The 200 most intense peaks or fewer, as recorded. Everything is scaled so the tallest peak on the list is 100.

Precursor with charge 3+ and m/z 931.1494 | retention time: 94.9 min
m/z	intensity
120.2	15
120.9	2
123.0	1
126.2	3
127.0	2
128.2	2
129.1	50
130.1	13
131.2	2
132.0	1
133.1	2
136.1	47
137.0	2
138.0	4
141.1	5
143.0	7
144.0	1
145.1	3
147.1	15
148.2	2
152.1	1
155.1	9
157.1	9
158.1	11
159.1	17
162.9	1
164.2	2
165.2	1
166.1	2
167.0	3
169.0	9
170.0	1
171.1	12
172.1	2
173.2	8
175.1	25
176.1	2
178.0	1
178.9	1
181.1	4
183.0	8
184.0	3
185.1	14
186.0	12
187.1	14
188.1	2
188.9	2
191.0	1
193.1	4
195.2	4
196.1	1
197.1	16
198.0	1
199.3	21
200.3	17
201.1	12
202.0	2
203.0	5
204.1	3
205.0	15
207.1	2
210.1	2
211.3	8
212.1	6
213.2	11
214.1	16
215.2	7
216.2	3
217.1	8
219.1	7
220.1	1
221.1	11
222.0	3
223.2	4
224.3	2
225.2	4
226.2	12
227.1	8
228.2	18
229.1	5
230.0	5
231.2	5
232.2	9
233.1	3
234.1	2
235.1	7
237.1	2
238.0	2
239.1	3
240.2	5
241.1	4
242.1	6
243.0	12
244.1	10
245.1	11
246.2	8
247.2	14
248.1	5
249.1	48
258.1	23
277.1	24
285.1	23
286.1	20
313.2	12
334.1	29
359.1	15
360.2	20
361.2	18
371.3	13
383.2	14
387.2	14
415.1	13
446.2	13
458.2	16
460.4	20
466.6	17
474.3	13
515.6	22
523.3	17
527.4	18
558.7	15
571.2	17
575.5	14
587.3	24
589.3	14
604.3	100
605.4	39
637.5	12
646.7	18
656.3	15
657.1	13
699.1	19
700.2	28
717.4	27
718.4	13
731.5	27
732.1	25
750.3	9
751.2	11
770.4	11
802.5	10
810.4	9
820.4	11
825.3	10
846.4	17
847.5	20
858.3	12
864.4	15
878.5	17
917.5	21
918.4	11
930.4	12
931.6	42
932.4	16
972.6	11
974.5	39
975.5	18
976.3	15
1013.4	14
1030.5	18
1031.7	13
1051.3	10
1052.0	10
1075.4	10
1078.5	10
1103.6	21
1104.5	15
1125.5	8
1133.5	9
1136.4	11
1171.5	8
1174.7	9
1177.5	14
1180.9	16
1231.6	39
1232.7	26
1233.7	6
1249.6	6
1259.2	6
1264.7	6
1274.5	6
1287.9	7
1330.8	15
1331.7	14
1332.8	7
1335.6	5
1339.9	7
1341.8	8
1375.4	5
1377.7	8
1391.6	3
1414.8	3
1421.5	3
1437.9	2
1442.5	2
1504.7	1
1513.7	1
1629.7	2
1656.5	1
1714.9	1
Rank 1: VADKIEAGM(+15.99)VFVNAVGAEGAELPFGGVK (high)
Elemental formula: C125H199N31O39S
Order not shown by the fragments: V1-A2, D3-I5, A7-V10, V12-A14, P23-F24, G25-V27
Marked peaks: 147.1 y1, 360.2 y4, 604.3 y6, 717.4 y7, 846.4 y8, 917.5 y9, 974.5 y10, 1103.6 y11, 1174.7 y12, 1231.6 y13, 1330.8 y14, 1133.5 y23^2+, 171.1 b2, 527.4 b5, 656.3 b6, 1030.5 b10, 1177.5 b11, 589.3 b11^2+, 731.5 b14^2+, 129.1 y1-18, 228.2 y2-18, 587.3 y6-17, 1264.7 b26-18^2+, 258.1 a3, 120.2 imm(F), 605.4 y6 iso1, 718.4 y7 iso1, 918.4 y9 iso1, 975.5 y10 iso1, 1031.7 b10 iso1, 1104.5 y11 iso1, 1232.7 y13 iso1, 1331.7 y14 iso1

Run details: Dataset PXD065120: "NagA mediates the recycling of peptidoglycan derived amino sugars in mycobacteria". Derived from Mycolicibacterium smegmatis. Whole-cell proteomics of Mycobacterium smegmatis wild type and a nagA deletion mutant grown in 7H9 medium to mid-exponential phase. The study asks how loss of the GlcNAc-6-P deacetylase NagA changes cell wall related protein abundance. Sample details: material: whole cells; medium: Middlebrook 7H9; time: mid-exponential phase (OD600 0.8); genotype: wild type. Peptides were produced with trypsin as the protease. Run on Orbitrap Fusion. Fragment tolerance: 0.5 m/z.